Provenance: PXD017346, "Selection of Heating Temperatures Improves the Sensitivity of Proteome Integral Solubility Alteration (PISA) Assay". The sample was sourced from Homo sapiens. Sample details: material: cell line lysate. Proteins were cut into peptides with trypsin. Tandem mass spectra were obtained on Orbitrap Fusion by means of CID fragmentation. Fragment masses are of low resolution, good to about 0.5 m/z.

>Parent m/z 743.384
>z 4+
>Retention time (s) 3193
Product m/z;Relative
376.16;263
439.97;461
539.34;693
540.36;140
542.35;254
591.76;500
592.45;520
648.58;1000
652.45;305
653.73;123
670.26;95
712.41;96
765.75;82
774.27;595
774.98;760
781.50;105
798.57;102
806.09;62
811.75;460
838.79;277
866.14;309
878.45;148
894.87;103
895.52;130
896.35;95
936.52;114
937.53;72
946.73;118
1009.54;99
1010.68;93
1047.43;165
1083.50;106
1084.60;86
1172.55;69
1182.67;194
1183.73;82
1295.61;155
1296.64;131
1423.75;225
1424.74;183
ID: [+229.1629]-DLDFSEFVIQPQNESNPELYK[+229.1629]
Match probability: 99%
Modifications: a TMT 6/10/11-plex tag on the N-terminus and a TMT 6/10/11-plex tag on K21 | Chemical formula: C129[13C]8H206N28[15N]2O43 | Monoisotopic mass: 2969.5064 Da | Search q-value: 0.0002 | Protein match: Ubiquitin carboxyl-terminal hydrolase 11 (USP11, P51784)
Interpreted peaks:
y1 376.16
y2 539.34
y3 652.45
y4 781.50
y5 878.45
y5++ 439.97
y11++ 774.27
y12++ 838.79
y13++ 894.87
b6 936.52
b7 1083.50
b7++ 542.35
b8 1182.67
b9 1295.61
b9++ 648.58
b10 1423.75
b10++ 712.41
b14++ 946.73
b16++ 1047.43
y2 iso1 540.36
b7 iso1 1084.60
b8 iso1 1183.73
b9 iso1 1296.64
b10 iso1 1424.74